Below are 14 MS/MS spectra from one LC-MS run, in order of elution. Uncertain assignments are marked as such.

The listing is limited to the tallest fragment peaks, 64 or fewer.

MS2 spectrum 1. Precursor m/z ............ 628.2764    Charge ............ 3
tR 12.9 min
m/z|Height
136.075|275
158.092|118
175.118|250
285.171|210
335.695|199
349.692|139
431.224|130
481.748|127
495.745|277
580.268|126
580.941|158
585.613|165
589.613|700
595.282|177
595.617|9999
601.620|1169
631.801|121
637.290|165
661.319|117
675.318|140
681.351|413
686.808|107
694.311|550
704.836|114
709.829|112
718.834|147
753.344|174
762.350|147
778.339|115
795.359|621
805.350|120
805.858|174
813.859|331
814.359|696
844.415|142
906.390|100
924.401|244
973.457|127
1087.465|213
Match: (+229.16)-GGS(+79.97)REYETGGGSSSSR
ID confidence: 99%
Monoisotopic mass: 1881.8057 Da; Protein match: RNA-binding protein 15 (Rbm15, Q0VBL3); Location: 106-121; Residues the ladder does not order: G1-S3, R4-E5, G11-S15
Marked peaks: 136.075: imm(Y), 158.092: y1-NH3, 175.118: y1, 285.171: b4-H3PO4²⁺, 349.692: b5-H3PO4²⁺, 431.224: b6-H3PO4²⁺, 495.745: b7-H3PO4²⁺, 580.268: y6, 595.617: precursor-H3PO4³⁺, 631.801: b11-H3PO4²⁺, 637.290: y7, 675.318: b12-H3PO4²⁺, 686.808: y13²⁺, 694.311: y8, 718.834: b13-H3PO4²⁺, 762.350: b14-H3PO4²⁺, 778.339: b5-H2O, 795.359: y9, 805.858: b15-H3PO4²⁺, 906.390: y10-H2O, 924.401: y10, 1087.465: y11

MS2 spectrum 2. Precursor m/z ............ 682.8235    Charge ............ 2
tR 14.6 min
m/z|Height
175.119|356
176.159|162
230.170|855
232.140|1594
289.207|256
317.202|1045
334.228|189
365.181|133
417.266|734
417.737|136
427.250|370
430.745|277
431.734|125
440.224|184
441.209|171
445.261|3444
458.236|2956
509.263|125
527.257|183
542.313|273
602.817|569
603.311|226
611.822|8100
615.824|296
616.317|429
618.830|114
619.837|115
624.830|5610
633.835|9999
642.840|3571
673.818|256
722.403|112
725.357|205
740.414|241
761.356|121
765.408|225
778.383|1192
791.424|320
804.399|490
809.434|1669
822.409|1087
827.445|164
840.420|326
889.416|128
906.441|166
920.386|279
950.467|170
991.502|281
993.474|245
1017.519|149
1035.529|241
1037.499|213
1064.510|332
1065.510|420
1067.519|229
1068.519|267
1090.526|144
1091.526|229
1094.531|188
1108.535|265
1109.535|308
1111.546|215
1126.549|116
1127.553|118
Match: (+229.16)-SQPPTS(+79.97)PEGR
ID confidence: 99%
Monoisotopic mass: 1363.6336 Da; Protein match: Utrophin (Utrn, E9Q6R7); Location: 1400-1409; Residues the ladder does not order: P4-T5, P7-E8
Marked peaks: 175.119: y1, 230.170: whole tag, 232.140: y2, 289.207: a1, 317.202: b1, 417.266: a2, 427.250: b2-H2O, 440.224: y4-H2O, 441.209: y4-NH3, 445.261: b2, 458.236: y4, 527.257: y5-H3PO4, 542.313: b3, 633.835: precursor-H3PO4²⁺, 673.818: precursor-H2O²⁺, 722.403: b5-H2O, 725.357: y7-H3PO4, 740.414: b5, 809.434: b6-H3PO4, 822.409: y8-H3PO4, 920.386: y8, 950.467: y9-H3PO4, 1035.529: b8-H3PO4

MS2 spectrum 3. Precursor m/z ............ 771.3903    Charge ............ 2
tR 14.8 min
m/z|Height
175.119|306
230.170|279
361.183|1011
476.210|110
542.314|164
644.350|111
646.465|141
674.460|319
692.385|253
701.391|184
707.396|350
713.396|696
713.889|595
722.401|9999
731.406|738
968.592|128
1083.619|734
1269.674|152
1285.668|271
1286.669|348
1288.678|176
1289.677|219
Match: (+229.16)-SK(+229.16)PAGS(+79.97)DGER
ID confidence: 85%
Monoisotopic mass: 1540.7652 Da; Protein match: Heterogeneous nuclear ribonucleoprotein U-like protein 2 (Hnrnpul2, Q00PI9); Location: 186-195; Residues the ladder does not order: S1-K2, P3-S6, G8-E9
Marked peaks: 175.119: y1, 230.170: whole tag, 361.183: y3, 476.210: y4, 542.314: b7-H3PO4²⁺, 646.465: a2, 674.460: b2, 722.401: precursor-H3PO4²⁺, 968.592: b6-H3PO4, 1083.619: b7-H3PO4, 1269.674: b9-H3PO4

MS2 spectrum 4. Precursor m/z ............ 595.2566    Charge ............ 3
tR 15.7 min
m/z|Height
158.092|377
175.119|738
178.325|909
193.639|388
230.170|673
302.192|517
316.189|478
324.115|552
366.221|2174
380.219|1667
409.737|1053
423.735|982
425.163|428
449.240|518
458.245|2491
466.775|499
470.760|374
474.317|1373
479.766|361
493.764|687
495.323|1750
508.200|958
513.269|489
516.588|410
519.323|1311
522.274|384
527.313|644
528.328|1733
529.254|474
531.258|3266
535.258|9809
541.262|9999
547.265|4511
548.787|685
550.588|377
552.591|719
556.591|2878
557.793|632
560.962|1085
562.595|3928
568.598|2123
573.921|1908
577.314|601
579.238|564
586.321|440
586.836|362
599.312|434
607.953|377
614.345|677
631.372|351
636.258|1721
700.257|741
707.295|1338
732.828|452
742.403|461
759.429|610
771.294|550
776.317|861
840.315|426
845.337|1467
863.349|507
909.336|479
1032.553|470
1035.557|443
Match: (+229.16)-RASSQSS(+79.97)AGAM(+15.99)TC(+45.99)R
ID confidence: 98%
Monoisotopic mass: 1782.7415 Da; Protein match: Myomesin 2 (Myom2, Q14BI5); Location: 56-69; Residues the ladder does not order: A2-S4, G9-M11
Marked peaks: 158.092: y1-NH3, 175.119: y1, 193.639: b1²⁺, 230.170: whole tag, 316.189: b4²⁺, 324.115: y2, 380.219: b5²⁺, 423.735: b6²⁺, 425.163: y3, 458.245: b7-H3PO4²⁺, 493.764: b8-H3PO4²⁺, 508.200: y4-CH4SO, 522.274: b9-H3PO4²⁺, 527.313: b3-NH3, 557.793: b10-H3PO4²⁺, 562.595: precursor-H3PO4³⁺, 573.921: precursor-CH4SO³⁺, 579.238: y5-CH4SO, 614.345: b4-NH3, 631.372: b4, 636.258: y6-CH4SO, 700.257: y6, 707.295: y7-CH4SO, 742.403: b5-NH3, 759.429: b5, 771.294: y7, 840.315: y8-H3PO4

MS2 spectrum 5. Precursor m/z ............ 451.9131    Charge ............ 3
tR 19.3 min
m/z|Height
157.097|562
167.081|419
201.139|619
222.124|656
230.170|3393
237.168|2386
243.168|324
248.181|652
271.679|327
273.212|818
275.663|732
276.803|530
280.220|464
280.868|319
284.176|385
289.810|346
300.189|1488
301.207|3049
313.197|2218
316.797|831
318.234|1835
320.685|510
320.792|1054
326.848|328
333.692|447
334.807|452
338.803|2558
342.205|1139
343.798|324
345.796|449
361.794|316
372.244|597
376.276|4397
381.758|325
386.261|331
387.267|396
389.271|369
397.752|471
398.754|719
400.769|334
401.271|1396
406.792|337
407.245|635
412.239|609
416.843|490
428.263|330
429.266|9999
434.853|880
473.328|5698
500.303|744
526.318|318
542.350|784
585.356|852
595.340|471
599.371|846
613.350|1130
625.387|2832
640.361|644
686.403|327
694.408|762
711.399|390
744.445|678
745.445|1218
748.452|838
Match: (+229.16)-AQPSTS(+79.97)PK(+229.16)
ID confidence: 98%
Monoisotopic mass: 1352.7107 Da; Residues the ladder does not order: T5-S6
Marked peaks: 230.170: whole tag, 237.168: y2²⁺, 271.679: y3-H3PO4²⁺, 273.212: a1, 301.207: b1, 376.276: y1, 401.271: a2, 412.239: b2-NH3, 429.266: b2, 473.328: y2, 526.318: b3, 542.350: y3-H3PO4, 585.356: a4, 595.340: b4-H2O, 613.350: b4

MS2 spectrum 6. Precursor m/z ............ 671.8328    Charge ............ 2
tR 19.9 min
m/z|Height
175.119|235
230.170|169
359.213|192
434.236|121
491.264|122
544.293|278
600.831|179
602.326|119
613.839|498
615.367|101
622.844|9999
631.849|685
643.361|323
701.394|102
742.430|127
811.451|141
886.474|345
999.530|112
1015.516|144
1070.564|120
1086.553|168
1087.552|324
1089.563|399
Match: (+229.16)-EGQVVS(+79.97)TSAR
ID confidence: 95%
Monoisotopic mass: 1341.6492 Da; Protein match: Titin (Ttn, A2ASS6); Location: 34386-34395; Residues the ladder does not order: G2-Q3, T7-A9
Marked peaks: 175.119: y1, 230.170: whole tag, 359.213: b1, 434.236: y4, 544.293: b3, 602.326: y6-H3PO4, 615.367: a4, 622.844: precursor-H3PO4²⁺, 643.361: b4, 701.394: y7-H3PO4, 742.430: b5, 811.451: b6-H3PO4, 886.474: y9-H3PO4, 999.530: b8-H3PO4, 1070.564: b9-H3PO4

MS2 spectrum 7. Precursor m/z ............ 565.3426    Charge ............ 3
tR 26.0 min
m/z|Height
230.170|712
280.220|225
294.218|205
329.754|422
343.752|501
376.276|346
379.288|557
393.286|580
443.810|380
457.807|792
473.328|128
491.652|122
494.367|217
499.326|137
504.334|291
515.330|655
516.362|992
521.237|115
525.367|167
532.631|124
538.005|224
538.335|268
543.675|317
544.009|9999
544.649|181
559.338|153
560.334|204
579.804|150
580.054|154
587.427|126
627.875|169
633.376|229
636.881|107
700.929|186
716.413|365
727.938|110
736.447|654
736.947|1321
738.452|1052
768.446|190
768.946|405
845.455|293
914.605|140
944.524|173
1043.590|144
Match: (+229.16)-K(+229.16)VVEM(+15.99)EQK(+229.16)
ID confidence: 90%
Monoisotopic mass: 1693.0053 Da; Residues the ladder does not order: none
Marked peaks: 230.170: whole tag, 294.218: b1²⁺, 343.752: b2²⁺, 376.276: y1, 393.286: b3²⁺, 457.807: b4²⁺, 504.334: y2, 544.009: precursor-CH4SO³⁺, 559.338: precursor-H2O³⁺, 587.427: b1, 633.376: y3, 716.413: y4-CH4SO, 845.455: y5-CH4SO, 914.605: b4, 944.524: y6-CH4SO, 1043.590: y7-CH4SO

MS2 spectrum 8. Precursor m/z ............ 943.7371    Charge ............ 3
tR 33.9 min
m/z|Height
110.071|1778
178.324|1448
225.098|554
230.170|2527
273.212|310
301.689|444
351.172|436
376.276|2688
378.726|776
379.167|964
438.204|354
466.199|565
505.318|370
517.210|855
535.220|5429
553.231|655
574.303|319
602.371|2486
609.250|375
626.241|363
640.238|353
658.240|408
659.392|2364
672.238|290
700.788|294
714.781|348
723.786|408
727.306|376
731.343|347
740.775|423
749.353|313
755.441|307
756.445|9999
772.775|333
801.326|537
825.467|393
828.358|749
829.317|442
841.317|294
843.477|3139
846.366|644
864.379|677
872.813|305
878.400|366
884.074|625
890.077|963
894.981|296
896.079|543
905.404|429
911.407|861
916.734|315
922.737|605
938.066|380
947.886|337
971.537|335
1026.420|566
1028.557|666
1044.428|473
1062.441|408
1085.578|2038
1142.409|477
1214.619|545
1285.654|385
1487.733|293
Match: (+229.16)-C(+45.99)SSPVDM(+15.99)DHS(+79.97)NAEGGQSPGPEK(+229.16)
ID confidence: 55%
Other candidates: (+229.16)-C(+45.99)SS(+79.97)PVDM(+15.99)DHSNAEGGQSPGPEK(+229.16), 45%
Protein match: Serine/threonine-protein phosphatase 6 regulatory subunit 2 (Ppp6r2, Q8R3Q2); Location: 744-765
Marked peaks, assuming the first: 110.071: imm(H), 230.170: whole tag, 301.689: y3²⁺, 351.172: a1, 376.276: y1, 378.726: y5²⁺, 379.167: b1, 438.204: a2, 466.199: b2, 505.318: y2, 535.220: b3-H2O, 553.231: b3, 602.371: y3, 659.392: y4, 723.786: b11-H3PO4²⁺, 731.343: b5-H2O, 749.353: b5, 756.445: y5, 772.775: b11²⁺, 825.467: y6-H2O, 843.477: y6, 846.366: b6-H2O, 864.379: b6, 872.813: b13²⁺, 938.066: precursor-NH3³⁺, 971.537: y7, 1028.557: y8, 1062.441: b8-CH4SO, 1085.578: y9, 1214.619: y10, 1285.654: y11

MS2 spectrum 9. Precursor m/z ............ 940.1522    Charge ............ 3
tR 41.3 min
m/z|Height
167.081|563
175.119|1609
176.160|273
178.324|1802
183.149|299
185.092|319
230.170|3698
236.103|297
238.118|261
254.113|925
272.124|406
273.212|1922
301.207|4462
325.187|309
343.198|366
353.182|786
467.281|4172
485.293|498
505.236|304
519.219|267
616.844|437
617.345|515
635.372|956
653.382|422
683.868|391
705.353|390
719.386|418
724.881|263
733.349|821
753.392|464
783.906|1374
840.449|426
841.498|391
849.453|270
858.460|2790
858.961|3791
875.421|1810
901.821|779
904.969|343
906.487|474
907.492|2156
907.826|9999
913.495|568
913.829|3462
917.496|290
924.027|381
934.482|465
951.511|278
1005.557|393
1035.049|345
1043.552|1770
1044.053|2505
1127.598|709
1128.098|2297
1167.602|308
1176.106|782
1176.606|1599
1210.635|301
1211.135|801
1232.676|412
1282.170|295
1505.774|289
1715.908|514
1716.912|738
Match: (+229.16)-APS(+79.97)PAPSSVPLGSEK(+229.16)PSSVSQDR
ID confidence: 98%
Monoisotopic mass: 2817.4315 Da; Protein match: Ankyrin repeat domain-containing protein 17 (Ankrd17, Q99NH0); Location: 2399-2421; Residues the ladder does not order: P2-S3, P4-A5, P6-S7, S8-V9, P10-L11, S13-E14, P16-V19, S20-D22
Marked peaks: 175.119: y1, 230.170: whole tag, 254.113: internal-PSS-H2O, 272.124: internal-PSS, 273.212: a1, 301.207: b1, 353.182: internal-PAPS, 467.281: b3-H3PO4, 505.236: y4, 616.844: y9²⁺, 617.345: y9²⁺ iso1, 635.372: b5-H3PO4, 705.353: a5, 724.881: y11²⁺, 733.349: b5, 753.392: y12²⁺, 841.498: internal-PLGSEK(+229.16), 849.453: y14-H2O²⁺, 858.460: y14²⁺, 858.961: y14²⁺ iso1, 875.421: y8, 906.487: b8-H3PO4, 907.492: precursor-H3PO4³⁺, 934.482: precursor-NH3³⁺, 951.511: y16²⁺, 1005.557: b9-H3PO4, 1043.552: y18²⁺, 1044.053: y18²⁺ iso1, 1127.598: y20²⁺, 1210.635: y22-H3PO4²⁺, 1211.135: y22-H3PO4²⁺ iso1, 1232.676: y9, 1505.774: y12, 1715.908: y14, 1716.912: y14 iso1

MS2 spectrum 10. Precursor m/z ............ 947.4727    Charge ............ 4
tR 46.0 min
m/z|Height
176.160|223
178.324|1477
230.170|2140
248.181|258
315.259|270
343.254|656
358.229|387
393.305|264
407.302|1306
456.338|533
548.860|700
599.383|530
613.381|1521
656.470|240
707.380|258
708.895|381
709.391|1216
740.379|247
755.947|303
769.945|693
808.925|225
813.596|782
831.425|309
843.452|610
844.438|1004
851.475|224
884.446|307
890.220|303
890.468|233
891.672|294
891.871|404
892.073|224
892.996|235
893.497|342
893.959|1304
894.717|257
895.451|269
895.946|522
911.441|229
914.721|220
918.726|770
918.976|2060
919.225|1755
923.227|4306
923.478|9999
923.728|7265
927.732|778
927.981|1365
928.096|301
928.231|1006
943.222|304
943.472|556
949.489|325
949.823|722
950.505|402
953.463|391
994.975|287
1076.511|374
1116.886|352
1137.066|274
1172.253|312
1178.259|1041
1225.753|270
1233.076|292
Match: (+229.16)-LLK(+229.16)PGEEPSEYT(+79.97)DEEDTK(+229.16)DHSK(+229.16)QD
ID confidence: 75%
Other candidates: (+229.16)-LLK(+229.16)PGEEPS(+79.97)EYTDEEDTK(+229.16)DHSK(+229.16)QD, 5%; (+229.16)-LLK(+229.16)PGEEPSEY(+79.97)TDEEDTK(+229.16)DHSK(+229.16)QD, 5%
Protein match: Membrane-associated progesterone receptor component 2 (Pgrmc2, Q80UU9); Location: 194-217
Marked peaks, assuming the first: 230.170: whole tag, 315.259: a1, 343.254: b1, 407.302: b3²⁺, 456.338: b2, 548.860: b6²⁺, 613.381: b7²⁺, 708.895: y8²⁺, 769.945: b10²⁺, 813.596: b3, 843.452: y5, 851.475: b11²⁺, 892.996: b12-H3PO4²⁺, 893.497: b12-H3PO4²⁺ iso1, 895.451: y11²⁺, 895.946: y11²⁺ iso1, 943.222: precursor-NH3⁴⁺, 943.472: precursor-NH3⁴⁺ iso1, 950.505: b13-H3PO4²⁺, 1137.066: b16-H3PO4²⁺, 1225.753: b7

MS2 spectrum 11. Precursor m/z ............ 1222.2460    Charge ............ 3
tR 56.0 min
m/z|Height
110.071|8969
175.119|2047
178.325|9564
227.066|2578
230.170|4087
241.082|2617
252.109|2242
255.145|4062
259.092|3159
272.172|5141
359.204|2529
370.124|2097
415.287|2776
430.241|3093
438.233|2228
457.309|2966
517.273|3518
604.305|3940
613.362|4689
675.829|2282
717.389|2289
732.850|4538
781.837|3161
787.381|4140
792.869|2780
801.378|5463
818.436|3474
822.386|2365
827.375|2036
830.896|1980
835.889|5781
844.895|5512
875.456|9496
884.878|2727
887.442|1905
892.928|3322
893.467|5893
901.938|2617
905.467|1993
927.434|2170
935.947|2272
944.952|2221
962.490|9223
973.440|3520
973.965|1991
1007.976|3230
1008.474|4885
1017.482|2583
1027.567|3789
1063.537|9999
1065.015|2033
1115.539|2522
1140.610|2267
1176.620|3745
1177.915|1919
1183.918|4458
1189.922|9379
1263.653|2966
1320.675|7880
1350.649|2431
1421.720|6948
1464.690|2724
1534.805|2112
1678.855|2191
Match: (+229.16)-ARSS(+79.97)FDSSTAENHSLSGSLTGSLTGSTLSSASPR
ID confidence: 65%
Other candidates: (+229.16)-ARS(+79.97)SFDSSTAENHSLSGSLTGSLTGSTLSSASPR, 30%
Protein match: 5'-AMP-activated protein kinase catalytic subunit alpha-2 (Prkaa2, Q8BRK8); Location: 498-531
Marked peaks, assuming the first: 110.071: imm(H), 175.119: y1, 230.170: whole tag, 252.109: internal-NH, 255.145: y2-NH3, 272.172: y2, 359.204: y3, 430.241: y4, 438.233: b6-H3PO4²⁺, 457.309: b2, 517.273: y5, 604.305: y6, 613.362: b4-H3PO4, 675.829: b11-H3PO4²⁺, 717.389: y7, 732.850: b12-H3PO4²⁺, 781.837: b12²⁺, 801.378: b13-H3PO4²⁺, 818.436: y8, 844.895: b14-H3PO4²⁺, 875.456: b6-H3PO4, 884.878: b14-H2O²⁺, 905.467: y9, 944.952: b16-H3PO4²⁺, 962.490: y10, 973.440: b6, 1063.537: y11, 1176.620: y12, 1263.653: y13, 1320.675: y14, 1350.649: b11-H3PO4, 1421.720: y15, 1464.690: b12-H3PO4, 1534.805: y16, 1678.855: y18

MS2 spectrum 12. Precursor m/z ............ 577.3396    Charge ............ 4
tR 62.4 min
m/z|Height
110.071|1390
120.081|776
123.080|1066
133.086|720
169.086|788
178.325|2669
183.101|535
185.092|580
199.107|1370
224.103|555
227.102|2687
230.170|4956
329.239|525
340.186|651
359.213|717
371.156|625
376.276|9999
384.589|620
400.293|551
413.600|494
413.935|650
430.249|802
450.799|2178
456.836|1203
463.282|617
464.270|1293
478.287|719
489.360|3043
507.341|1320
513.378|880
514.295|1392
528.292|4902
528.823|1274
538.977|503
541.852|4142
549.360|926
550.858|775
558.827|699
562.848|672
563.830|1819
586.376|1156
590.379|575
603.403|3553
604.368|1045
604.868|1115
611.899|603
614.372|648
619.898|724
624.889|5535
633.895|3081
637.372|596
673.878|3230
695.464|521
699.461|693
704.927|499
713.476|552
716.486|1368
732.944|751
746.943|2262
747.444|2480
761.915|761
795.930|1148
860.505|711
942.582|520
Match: (+229.16)-EALK(+229.16)IS(+79.97)PSPELNLK(+229.16)
ID confidence: 95%
Monoisotopic mass: 2305.3267 Da; Residues the ladder does not order: L3-K4, S6-S8, P9-E10
Marked peaks: 185.092: internal-PS, 199.107: internal-PE-CO, 227.102: internal-PE, 230.170: whole tag, 340.186: internal-PEL, 359.213: b1, 376.276: y1, 430.249: b2, 450.799: b4²⁺, 463.282: y6-NH3²⁺, 489.360: y2, 507.341: b5²⁺, 541.852: b6-H3PO4²⁺, 586.376: y3-NH3, 590.379: b7-H3PO4²⁺, 603.403: y3, 633.895: b8-H3PO4²⁺, 673.878: b8-H2O²⁺, 699.461: y4-NH3, 716.486: y4, 746.943: b10-H3PO4²⁺, 747.444: b10-H3PO4²⁺ iso1, 795.930: b10²⁺, 860.505: b12-H3PO4²⁺, 942.582: y6

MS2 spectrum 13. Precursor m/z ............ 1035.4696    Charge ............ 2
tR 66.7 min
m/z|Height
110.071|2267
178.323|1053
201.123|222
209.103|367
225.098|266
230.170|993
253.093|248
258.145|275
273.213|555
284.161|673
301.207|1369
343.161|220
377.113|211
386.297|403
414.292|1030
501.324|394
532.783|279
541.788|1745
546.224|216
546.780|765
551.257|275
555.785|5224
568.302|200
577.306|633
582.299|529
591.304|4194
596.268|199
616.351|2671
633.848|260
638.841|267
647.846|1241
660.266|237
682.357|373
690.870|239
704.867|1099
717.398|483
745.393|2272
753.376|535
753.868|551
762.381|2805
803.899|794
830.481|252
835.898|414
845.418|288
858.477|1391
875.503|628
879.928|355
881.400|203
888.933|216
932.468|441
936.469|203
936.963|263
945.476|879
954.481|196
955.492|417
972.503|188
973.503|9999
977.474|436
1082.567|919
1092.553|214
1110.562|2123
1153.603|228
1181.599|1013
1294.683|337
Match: (+229.16)-AISDELDHALNDM(+15.99)TS(+79.97)I
ID confidence: 70%
Other candidates: (+229.16)-AISDELDHALNDM(+15.99)T(+79.97)SI, 25%
Protein match: Tropomyosin alpha-3 chain (Tpm3, P21107); Location: 270-285
Marked peaks, assuming the first: 110.071: imm(H), 201.123: y2-H3PO4, 209.103: internal-HA, 225.098: internal-DH-CO, 230.170: whole tag, 253.093: internal-DH, 273.213: a1, 301.207: b1, 343.161: internal-LND, 377.113: internal-NDM(+15.99), 386.297: a2, 414.292: b2, 501.324: b3, 546.780: b8-H2O²⁺, 555.785: b8²⁺, 582.299: b9-H2O²⁺, 591.304: b9²⁺, 616.351: b4, 638.841: b10-H2O²⁺, 647.846: b10²⁺, 704.867: b11²⁺, 717.398: a5, 745.393: b5, 753.376: b12-H2O²⁺, 753.868: b12-NH3²⁺, 762.381: b12²⁺, 830.481: a6, 835.898: b13²⁺, 858.477: b6, 955.492: b7-H2O, 973.503: b7, 1082.567: a8, 1092.553: b8-H2O, 1110.562: b8, 1153.603: a9, 1181.599: b9, 1294.683: b10

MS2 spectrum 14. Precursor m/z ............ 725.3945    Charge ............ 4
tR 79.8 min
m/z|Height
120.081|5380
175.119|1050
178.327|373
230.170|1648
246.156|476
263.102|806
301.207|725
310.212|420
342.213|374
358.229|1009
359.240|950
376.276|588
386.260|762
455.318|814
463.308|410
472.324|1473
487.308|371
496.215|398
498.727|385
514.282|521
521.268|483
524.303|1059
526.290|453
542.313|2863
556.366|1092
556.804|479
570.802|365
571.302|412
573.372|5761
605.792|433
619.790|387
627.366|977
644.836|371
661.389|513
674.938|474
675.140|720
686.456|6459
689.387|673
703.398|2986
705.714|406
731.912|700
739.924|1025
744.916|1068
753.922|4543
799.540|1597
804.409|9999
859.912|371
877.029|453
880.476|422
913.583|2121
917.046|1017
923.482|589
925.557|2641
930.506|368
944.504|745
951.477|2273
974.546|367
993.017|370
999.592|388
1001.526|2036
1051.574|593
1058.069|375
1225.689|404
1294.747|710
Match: (+229.16)-AGPSFDFPK(+229.16)TPSS(+79.97)QNLLTLLAR
ID confidence: 40%
Other candidates: (+229.16)-AGPSFDFPK(+229.16)TPS(+79.97)SQNLLTLLAR, 40%; (+229.16)-AGPSFDFPK(+229.16)T(+79.97)PSSQNLLTLLAR, 15%
Protein match: Serine/threonine-protein kinase ULK1 (Ulk1, O70405); Location: 626-647
Marked peaks, assuming the first: 120.081: imm(F), 175.119: y1, 230.170: whole tag, 246.156: y2, 263.102: internal-FD, 301.207: b1, 342.213: y3-NH3, 358.229: b2, 359.240: y3, 455.318: internal-PK(+229.16), 472.324: y4, 524.303: b4-H2O, 542.313: b4, 556.366: internal-PK(+229.16)T, 573.372: y5, 661.389: a5, 686.456: y6, 689.387: b5, 703.398: b9²⁺, 744.916: b10-H2O²⁺, 753.922: b10²⁺, 799.540: y7, 804.409: b6, 877.029: y14-H3PO4²⁺, 880.476: b13-H3PO4²⁺, 913.583: y8, 923.482: a7, 925.557: y15-H3PO4²⁺, 944.504: b14-H3PO4²⁺, 951.477: b7, 974.546: y15²⁺, 1001.526: b15-H3PO4²⁺, 1058.069: b16-H3PO4²⁺, 1294.747: y12-H3PO4

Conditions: Source species: Mus musculus. Recorded for this sample: strain: C57BL/6J; material: quadriceps muscle; extract: TiO2 phosphopeptide enrichment (acetyl-lysine flow-through); sex: male; mixed groups: young, aged, aged + Corylin, pooled reference. Digest: trypsin. Acquired on Orbitrap Fusion Lumos.